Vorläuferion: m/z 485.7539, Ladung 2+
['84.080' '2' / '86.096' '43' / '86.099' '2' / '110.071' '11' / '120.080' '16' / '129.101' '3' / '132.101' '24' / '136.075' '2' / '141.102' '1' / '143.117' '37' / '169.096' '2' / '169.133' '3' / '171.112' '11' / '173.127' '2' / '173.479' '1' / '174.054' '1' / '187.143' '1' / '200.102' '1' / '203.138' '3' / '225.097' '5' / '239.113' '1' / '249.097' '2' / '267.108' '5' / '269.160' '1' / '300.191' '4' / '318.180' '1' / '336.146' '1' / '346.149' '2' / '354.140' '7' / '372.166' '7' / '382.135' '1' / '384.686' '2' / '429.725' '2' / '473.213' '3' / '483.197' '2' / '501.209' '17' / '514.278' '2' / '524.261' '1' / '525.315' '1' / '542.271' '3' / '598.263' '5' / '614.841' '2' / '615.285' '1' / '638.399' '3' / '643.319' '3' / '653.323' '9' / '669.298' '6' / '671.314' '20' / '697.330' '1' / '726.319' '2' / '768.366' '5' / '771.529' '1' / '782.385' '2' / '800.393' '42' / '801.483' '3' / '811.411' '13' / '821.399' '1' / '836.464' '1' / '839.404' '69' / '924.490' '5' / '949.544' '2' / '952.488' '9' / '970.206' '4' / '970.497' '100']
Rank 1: GLFSHEPAL - 99%
Modifications: none; Chemical formula: C45H67N11O13; Calculated monoisotopic mass: 969.4920 Da; Precursor error: +1.3 ppm; Explained intensity: 86%; Backbone bonds with an ion: 6 of 8; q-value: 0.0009; Residues whose order the peaks leave open: G1-L2, S4-H5
Fragment ions: p (970.497), b8 (839.404), imm(L/I) (86.096), y7 (800.393), a2 (143.117), y1 (132.101), b6 (671.314), FSHE internal (501.209), imm(F) (120.080), a8 (811.411), b2 (171.112), imm(H) (110.071), y6 (653.323), FSH internal (372.166), SHE internal (354.140), b7 (768.366), SH internal (225.097), HE internal (267.108), y3 (300.191), b5 (542.271), a6 (643.319), y2 (203.138), a5 (514.278), y7-18 (782.385), HE-18 internal (249.097), b7^2 (384.686), PA internal (169.096), b3 (318.180), HE-28 internal (239.113), b5-18 (524.261), b8-18 (821.399), PA-28 internal (141.102)

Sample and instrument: Taxonomy: Homo sapiens. Experimental condition: run type: fraction series; strain: SK-N-MC expressing HLA-A*02:01; material: cells; health: Ewing sarcoma; treatment: untreated; extract: HLA class I peptides (bb7.2 immunoprecipitation); fraction: 5. The analysis was done without digesting the sample with a protease. Spectra were acquired on Orbitrap Fusion.